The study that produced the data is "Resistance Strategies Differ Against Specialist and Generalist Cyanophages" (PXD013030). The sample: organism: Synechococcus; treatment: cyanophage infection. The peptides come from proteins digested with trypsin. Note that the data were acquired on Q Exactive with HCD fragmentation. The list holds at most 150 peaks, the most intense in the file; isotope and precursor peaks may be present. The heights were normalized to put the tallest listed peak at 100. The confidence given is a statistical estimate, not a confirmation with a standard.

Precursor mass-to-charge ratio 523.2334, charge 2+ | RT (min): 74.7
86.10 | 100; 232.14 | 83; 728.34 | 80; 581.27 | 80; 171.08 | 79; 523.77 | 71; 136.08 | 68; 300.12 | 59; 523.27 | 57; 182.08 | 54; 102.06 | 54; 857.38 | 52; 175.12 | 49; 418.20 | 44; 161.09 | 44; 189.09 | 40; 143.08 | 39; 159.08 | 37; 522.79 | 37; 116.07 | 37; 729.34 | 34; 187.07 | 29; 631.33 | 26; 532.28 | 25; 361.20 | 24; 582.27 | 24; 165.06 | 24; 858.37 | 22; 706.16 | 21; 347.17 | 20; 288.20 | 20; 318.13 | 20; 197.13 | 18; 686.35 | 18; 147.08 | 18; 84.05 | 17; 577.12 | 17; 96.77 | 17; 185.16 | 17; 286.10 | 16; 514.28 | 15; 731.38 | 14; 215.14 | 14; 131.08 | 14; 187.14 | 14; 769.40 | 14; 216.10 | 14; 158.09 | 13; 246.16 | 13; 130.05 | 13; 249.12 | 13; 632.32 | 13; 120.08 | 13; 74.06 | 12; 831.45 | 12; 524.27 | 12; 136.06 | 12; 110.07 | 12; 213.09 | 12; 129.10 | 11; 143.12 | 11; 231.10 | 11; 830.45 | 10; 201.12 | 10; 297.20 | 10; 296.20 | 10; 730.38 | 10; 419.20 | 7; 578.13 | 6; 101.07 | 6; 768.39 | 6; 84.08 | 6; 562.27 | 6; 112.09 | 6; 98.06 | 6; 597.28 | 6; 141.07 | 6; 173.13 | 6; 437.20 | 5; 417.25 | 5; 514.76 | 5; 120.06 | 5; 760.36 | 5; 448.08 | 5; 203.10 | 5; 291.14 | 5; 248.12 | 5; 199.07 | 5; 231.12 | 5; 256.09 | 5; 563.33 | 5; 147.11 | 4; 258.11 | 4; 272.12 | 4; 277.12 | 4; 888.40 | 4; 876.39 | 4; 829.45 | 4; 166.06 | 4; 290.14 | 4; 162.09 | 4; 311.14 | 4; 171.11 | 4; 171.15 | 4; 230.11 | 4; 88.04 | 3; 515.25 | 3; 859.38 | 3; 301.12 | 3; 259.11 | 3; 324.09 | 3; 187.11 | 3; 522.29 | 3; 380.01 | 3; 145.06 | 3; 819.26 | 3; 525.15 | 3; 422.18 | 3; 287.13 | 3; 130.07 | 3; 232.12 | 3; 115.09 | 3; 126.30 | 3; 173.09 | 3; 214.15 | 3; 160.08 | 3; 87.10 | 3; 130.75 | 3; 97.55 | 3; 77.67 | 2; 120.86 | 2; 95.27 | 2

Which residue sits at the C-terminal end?
Arginine (R).

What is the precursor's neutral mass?
Using (m/z − 1.00728) × 2, the mass is 1044.452 Da.

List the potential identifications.
STEFYADGR
Assignment confidence: 0.99
Competing matches: nothing close

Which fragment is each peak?
- 232.14: y2
- 728.34: y6
- 581.27: y5
- 171.08: b2-H2O
- 136.08: imm(Y)
- 300.12: b3-H2O
- 102.06: imm(E)
- 857.38: y7
- 175.12: y1
- 418.20: y4
- 161.09: a2
- 189.09: b2
- 729.34: y6 iso1
- 582.27: y5 iso1
- 347.17: y3
- 318.13: b3
- 84.05: imm(E-H2O)
- 158.09: y1-NH3
- 120.08: imm(F)
- 74.06: imm(T)
- 112.09: imm(R-NH3)
- 291.14: y5²⁺
- 162.09: a2 iso1
- 88.04: imm(D)
- 301.12: b3-H2O iso1

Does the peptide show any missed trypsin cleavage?
No.

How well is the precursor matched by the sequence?
Since the calculated m/z is 523.2329, the error works out to +1.0 ppm.

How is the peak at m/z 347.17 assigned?
Identity of m/z 347.17: y3 - the last 3 residues (DGR), charge 1+.